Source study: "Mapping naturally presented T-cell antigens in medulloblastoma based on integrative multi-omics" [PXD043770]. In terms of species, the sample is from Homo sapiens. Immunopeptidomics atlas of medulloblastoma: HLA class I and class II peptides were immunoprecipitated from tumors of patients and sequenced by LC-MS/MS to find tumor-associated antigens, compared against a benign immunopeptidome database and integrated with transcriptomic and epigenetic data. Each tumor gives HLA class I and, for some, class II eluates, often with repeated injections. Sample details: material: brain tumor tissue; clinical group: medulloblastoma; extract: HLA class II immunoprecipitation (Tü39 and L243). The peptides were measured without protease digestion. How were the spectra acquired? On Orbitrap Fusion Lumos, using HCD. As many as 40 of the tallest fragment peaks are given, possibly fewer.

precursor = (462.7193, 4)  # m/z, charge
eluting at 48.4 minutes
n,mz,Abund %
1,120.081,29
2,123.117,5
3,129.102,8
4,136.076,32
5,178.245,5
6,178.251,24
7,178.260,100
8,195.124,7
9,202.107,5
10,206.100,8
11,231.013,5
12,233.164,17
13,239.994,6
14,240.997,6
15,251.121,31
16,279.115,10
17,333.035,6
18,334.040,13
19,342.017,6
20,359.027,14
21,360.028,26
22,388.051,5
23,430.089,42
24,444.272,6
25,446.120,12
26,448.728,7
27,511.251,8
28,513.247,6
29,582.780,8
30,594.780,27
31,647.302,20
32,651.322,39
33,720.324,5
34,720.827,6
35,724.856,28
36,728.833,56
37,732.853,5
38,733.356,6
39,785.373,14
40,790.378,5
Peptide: MFLYEYARRHPDYS
Match probability: 90%
Precursor mass error: +1.1 ppm
Explained intensity: 32%
Bond coverage: 5 of 13
Protein's organism: Homo sapiens
Precursor neutral mass: 1846.848 Da
What each peak is: 120.08 is imm F; 136.08 is imm Y; 251.12 is a2; 279.12 is b2; 582.78 is y9^2; 647.30 is y10^2; 720.32 is y11-NH3^2; 720.83 is y11-NH3^2 isotope; 728.83 is y11^2; 785.37 is y12^2; 790.38 is b12^2